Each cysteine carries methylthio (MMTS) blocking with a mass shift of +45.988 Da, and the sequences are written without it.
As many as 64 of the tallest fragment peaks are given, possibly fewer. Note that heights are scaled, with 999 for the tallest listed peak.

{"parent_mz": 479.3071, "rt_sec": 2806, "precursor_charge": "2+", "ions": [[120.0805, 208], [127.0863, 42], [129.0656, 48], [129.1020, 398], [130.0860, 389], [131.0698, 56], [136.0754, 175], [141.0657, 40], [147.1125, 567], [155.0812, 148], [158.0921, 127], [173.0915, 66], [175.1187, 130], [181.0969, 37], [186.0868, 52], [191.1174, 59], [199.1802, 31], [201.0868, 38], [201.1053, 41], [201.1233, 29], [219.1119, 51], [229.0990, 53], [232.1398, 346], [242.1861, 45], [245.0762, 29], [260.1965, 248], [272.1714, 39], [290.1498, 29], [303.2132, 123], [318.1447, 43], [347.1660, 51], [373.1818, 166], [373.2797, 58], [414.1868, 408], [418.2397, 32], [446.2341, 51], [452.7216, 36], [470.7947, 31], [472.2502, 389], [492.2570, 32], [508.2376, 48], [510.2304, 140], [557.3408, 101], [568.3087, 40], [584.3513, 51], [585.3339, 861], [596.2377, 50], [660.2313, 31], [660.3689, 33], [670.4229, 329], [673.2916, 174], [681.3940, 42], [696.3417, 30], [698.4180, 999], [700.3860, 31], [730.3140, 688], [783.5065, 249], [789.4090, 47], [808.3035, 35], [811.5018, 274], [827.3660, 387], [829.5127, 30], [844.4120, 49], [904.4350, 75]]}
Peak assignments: b6 (698.4180), b5 (585.3339), y1 (147.1125), y1-H2O (129.1020), b4 (472.2502), y1-NH3 (130.0860), a6 (670.4229), b7 (811.5018), a7 (783.5065), y2 (260.1965), b3 (373.1818), a5 (557.3408), y3 (373.2797), y2-H2O (242.1861), b6-NH3 (681.3940), b5-NH3 (568.3087), p-NH3²⁺ (470.7947)
Top candidate: RTDVILLK
Conf.: confident, 98%
Alternatives: none close
Calculated monoisotopic mass: 956.6019 Da | Explained intensity: 53% | Bonds covered: 5 of 7 | Order not shown by the fragments: R1-D3
Likely interfering peptide: MPGYYDGR (2+, m/z 479.71): y1 (175.1187), b2 (229.0990), y2 (232.1398), y3 (347.1660), y4 (510.2304), y5 (673.2916), y6 (730.3140), y7 (827.3660)

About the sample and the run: Material from Marchantia polymorpha was analysed. Digest: trypsin. Which instrument and fragmentation? Orbitrap Exploris 480 and HCD.